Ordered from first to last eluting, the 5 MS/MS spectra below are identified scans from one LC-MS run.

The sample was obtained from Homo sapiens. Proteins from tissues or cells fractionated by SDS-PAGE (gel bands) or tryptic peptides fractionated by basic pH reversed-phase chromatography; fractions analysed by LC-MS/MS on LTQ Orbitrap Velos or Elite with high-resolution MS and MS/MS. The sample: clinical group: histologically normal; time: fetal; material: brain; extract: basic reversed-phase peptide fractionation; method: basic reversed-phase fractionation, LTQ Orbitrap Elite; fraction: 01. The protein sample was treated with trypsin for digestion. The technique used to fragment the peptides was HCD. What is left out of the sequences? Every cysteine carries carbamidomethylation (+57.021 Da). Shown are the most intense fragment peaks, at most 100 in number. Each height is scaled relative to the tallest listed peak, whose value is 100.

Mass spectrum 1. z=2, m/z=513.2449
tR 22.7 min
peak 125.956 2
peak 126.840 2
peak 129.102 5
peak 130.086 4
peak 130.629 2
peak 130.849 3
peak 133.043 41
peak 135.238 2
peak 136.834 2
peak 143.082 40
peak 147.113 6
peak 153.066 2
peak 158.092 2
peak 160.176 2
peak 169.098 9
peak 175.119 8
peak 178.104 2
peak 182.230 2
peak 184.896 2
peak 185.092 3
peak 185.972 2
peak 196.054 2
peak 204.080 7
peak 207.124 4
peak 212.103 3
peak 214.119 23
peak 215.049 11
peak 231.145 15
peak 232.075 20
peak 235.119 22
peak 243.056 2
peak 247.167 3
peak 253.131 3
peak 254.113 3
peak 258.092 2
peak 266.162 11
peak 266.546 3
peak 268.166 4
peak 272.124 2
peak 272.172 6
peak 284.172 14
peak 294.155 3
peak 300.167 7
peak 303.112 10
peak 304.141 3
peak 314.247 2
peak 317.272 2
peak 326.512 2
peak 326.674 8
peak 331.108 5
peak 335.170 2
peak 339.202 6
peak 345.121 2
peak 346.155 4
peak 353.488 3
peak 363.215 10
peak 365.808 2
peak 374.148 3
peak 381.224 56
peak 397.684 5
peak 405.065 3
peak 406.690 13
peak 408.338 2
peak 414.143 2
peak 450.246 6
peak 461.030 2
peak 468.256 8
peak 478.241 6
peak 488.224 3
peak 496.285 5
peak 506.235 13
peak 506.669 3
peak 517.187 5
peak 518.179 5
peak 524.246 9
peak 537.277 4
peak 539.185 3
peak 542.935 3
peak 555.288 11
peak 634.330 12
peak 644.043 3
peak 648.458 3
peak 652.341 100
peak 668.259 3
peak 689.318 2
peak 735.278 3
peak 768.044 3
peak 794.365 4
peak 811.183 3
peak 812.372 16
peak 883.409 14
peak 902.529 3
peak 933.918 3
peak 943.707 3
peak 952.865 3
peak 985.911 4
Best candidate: AAACPSSPHK
ID confidence: 99%
Mods: only the fixed ones
Fragment assignments: 147.113 y1+ +K, 284.172 y2+ +H, 381.224 y3+ +P, 468.256 y4+ +S, 555.288 y5+ +S, 652.341 y6+ +P, 326.674 y6++, 812.372 y7+ +C, 406.690 y7++, 883.409 y8+ +A, 143.082 b2+ +AA, 214.119 b3+ +A, 374.148 b4+ +C, 129.102 y1-H2O+, 130.086 y1-NH3+, 266.162 y2-H2O+, 363.215 y3-H2O+, 450.246 y4-H2O+, 537.277 y5-H2O+, 634.330 y6-H2O+, 794.365 y7-H2O+, 397.684 y7-H2O++, 346.155 a4+, 185.092 internal PS, 204.080 internal AC-CO, 207.124 internal PH-CO, 232.075 internal AC, 235.119 internal PH, 254.113 internal PSS-H2O, 258.092 internal CP, 272.124 internal PSS, 303.112 internal AAC, 345.121 internal CPS, 506.235 internal PSSPH, 133.043 imm C(cam)

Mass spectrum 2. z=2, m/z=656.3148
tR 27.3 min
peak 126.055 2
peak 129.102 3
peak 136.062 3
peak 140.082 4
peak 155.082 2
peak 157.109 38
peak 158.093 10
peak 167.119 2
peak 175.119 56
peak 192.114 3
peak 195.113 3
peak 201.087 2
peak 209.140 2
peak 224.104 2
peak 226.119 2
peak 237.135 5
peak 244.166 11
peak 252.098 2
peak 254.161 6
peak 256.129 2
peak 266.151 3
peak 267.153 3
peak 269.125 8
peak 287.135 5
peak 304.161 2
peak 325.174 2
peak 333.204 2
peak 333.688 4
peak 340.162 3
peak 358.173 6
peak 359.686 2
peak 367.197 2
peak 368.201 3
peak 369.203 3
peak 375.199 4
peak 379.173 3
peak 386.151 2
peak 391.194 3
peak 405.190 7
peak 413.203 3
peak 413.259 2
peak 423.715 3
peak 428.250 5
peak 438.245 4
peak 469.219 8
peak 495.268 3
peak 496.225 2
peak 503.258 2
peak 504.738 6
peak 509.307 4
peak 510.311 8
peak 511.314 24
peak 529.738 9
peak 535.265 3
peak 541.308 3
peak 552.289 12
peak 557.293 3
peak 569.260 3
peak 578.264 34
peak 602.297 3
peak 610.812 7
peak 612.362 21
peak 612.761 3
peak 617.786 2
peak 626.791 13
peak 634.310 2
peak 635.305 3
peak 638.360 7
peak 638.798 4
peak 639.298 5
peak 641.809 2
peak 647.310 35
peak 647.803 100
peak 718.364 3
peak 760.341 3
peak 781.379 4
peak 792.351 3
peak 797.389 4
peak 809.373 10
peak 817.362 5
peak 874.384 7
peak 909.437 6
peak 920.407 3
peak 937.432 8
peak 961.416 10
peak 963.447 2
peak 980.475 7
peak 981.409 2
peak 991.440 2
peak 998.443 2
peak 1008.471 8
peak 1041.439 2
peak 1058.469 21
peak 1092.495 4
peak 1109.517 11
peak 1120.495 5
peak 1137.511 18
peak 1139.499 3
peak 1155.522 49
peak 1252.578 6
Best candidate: RPPSGGPCQAER
ID confidence: 99%
Mods: only the fixed ones
Fragment assignments: 175.119 y1+ +R, 304.161 y2+ +E, 375.199 y3+ +A, 503.258 y4+ +Q, 760.341 y6+ +PC, 817.362 y7+ +G, 874.384 y8+ +G, 961.416 y9+ +S, 1058.469 y10+ +P, 529.738 y10++, 1155.522 y11+ +P, 578.264 y11++, 254.161 b2+ +RP, 438.245 b4+ +PS, 495.268 b5+ +G, 552.289 b6+ +G, 325.174 b7++ +P, 809.373 b8+ +C, 405.190 b8++, 937.432 b9+ +Q, 469.219 b9++, 1008.471 b10+ +A, 504.738 b10++, 1137.511 b11+ +E, 569.260 b11++, 157.109 y1-H2O+, 158.093 y1-NH3+, 287.135 y2-NH3+, 358.173 y3-NH3+, 1041.439 y10-NH3+, 237.135 b2-NH3+, 333.204 b3-H2O+, 535.265 b6-NH3+, 792.351 b8-NH3+, 920.407 b9-NH3+, 991.440 b10-NH3+, 496.225 b10-NH3++, 1120.495 b11-NH3+, 781.379 a8+, 909.437 a9+, 980.475 a10+, 1109.517 a11+, 647.310 prec-H2O++, 647.803 prec-NH3++, 155.082 internal GP, 167.119 internal PP-CO, 195.113 internal PP, 201.087 internal AE, 386.151 internal PCQ

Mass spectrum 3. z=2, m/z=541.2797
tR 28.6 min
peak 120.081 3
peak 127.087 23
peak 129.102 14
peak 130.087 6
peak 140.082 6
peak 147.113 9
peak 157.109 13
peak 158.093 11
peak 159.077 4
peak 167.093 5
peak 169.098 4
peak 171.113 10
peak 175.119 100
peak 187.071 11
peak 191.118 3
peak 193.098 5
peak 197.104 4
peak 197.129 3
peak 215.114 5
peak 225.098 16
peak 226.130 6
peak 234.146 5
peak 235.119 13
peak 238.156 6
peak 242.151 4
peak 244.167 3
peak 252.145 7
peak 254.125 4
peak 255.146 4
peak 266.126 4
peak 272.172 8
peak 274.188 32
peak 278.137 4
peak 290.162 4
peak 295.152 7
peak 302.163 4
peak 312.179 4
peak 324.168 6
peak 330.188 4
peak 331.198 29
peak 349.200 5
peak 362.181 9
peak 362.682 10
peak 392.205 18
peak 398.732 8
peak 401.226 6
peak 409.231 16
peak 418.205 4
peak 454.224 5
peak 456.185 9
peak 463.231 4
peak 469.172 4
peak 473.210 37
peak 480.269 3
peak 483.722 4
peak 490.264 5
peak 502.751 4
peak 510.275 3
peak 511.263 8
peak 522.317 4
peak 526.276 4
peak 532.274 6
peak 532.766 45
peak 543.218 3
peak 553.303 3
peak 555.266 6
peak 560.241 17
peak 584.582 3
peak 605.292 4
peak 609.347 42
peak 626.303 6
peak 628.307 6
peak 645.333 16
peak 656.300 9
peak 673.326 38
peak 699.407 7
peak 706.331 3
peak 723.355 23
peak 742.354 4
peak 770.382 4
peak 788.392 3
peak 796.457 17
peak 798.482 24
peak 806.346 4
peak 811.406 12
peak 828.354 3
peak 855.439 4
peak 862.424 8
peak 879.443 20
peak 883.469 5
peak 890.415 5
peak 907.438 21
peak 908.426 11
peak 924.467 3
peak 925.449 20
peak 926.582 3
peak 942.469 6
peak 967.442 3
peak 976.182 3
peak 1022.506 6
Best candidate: RNSDSLPHR
ID confidence: 99%
Mods: none
Fragment assignments: 175.119 y1+ +R, 312.179 y2+ +H, 409.231 y3+ +P, 522.317 y4+ +L, 609.347 y5+ +S, 811.406 y7+ +SD, 925.449 y8+ +N, 463.231 y8++, 473.210 b4+, 560.241 b5+ +S, 673.326 b6+ +L, 770.382 b7+ +P, 907.438 b8+ +H, 454.224 b8++, 157.109 y1-H2O+, 158.093 y1-NH3+, 295.152 y2-NH3+, 392.205 y3-NH3+, 908.426 y8-NH3+, 254.125 b2-NH3+, 456.185 b4-NH3+, 543.218 b5-NH3+, 656.300 b6-NH3+, 890.415 b8-NH3+, 330.188 a3+, 645.333 a6+, 879.443 a8+, 532.274 prec-H2O++, 532.766 prec-NH3++, 235.119 internal PH

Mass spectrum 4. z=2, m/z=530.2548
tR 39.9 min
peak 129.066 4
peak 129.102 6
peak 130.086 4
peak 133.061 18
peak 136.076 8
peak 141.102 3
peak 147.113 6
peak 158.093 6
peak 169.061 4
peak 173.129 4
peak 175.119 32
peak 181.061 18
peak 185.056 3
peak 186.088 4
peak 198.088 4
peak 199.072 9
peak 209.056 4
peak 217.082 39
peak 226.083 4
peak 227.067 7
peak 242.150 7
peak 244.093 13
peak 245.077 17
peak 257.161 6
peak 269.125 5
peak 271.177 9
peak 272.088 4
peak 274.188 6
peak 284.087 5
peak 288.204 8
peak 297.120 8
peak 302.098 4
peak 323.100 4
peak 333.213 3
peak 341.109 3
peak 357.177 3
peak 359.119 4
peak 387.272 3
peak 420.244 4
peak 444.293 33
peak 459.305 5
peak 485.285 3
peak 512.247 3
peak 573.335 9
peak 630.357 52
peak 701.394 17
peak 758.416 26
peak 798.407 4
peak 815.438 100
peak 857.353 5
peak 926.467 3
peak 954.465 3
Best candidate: DQ[Deamidated]GGAGEGLVR
ID confidence: 99%
Mods: deamidation on Q2
Fragment assignments: 175.119 y1+ +R, 274.188 y2+ +V, 387.272 y3+ +L, 444.293 y4+ +G, 573.335 y5+ +E, 630.357 y6+ +G, 701.394 y7+ +A, 758.416 y8+ +G, 815.438 y9+ +G, 245.077 b2+ +DQ[Deamidated], 302.098 b3+ +G, 359.119 b4+ +G, 158.093 y1-NH3+, 257.161 y2-NH3+, 798.407 y9-NH3+, 926.467 y10-H2O+, 227.067 b2-H2O+, 284.087 b3-H2O+, 341.109 b4-H2O+, 217.082 a2+, 129.066 internal GA, 186.088 internal GGA, 244.093 internal Q[Deamidated]GG, 357.177 internal GEGL

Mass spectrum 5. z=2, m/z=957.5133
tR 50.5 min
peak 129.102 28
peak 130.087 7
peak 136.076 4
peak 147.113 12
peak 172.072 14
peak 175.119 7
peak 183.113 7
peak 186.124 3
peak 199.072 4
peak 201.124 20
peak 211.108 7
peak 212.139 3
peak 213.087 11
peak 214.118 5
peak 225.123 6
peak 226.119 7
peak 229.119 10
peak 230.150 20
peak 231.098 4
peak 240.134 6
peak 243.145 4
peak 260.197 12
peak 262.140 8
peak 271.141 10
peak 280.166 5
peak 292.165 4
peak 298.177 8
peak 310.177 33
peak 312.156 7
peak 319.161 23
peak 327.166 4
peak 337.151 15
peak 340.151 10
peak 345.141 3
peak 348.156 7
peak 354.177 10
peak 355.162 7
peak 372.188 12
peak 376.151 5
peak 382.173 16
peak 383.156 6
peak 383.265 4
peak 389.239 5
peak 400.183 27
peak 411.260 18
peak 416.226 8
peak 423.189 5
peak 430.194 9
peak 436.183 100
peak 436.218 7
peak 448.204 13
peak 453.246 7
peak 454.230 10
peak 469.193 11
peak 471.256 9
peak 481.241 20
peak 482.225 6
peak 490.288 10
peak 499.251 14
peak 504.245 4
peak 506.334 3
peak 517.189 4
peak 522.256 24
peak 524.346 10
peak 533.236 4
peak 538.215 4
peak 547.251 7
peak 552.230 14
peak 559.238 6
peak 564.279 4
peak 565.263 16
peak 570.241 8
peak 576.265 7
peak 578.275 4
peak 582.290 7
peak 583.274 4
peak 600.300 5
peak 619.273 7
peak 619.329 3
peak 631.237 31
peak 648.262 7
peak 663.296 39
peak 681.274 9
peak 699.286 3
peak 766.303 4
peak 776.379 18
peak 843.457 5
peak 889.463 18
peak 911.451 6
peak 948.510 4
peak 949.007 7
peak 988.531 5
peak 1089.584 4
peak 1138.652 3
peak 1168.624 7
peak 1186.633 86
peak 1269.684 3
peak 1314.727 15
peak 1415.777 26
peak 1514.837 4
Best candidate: Q[Deamidated]VGNVTKPTVIISQEGDK
ID confidence: 99%
Mods: deamidation on Q1
Fragment assignments: 147.113 y1+ +K, 262.140 y2+ +D, 319.161 y3+ +G, 448.204 y4+ +E, 576.265 y5+ +Q, 663.296 y6+ +S, 776.379 y7+ +I, 889.463 y8+ +I, 988.531 y9+ +V, 1089.584 y10+ +T, 1186.633 y11+ +P, 1314.727 y12+ +K, 1415.777 y13+ +T, 1514.837 y14+ +V, 843.457 y16++ +GN, 229.119 b2+ +Q[Deamidated]V, 400.183 b4+ +GN, 499.251 b5+ +V, 600.300 b6+ +T, 1138.652 b11+, 129.102 y1-H2O+, 130.087 y1-NH3+, 430.194 y4-H2O+, 559.238 y5-NH3+, 1168.624 y11-H2O+, 211.108 b2-H2O+, 382.173 b4-H2O+, 383.156 b4-NH3+, 481.241 b5-H2O+, 482.225 b5-NH3+, 582.290 b6-H2O+, 583.274 b6-NH3+, 201.124 a2+, 372.188 a4+, 471.256 a5+, 948.510 prec-H2O++, 949.007 prec-NH3++, 172.072 internal GN, 186.124 internal NV-CO, 212.139 internal TK-H2O, 214.118 internal NV, 230.150 internal TK, 271.141 internal VGN, 280.166 internal PTV-H2O, 298.177 internal PTV, 345.141 internal SQE, 411.260 internal PTVI, 524.346 internal PTVII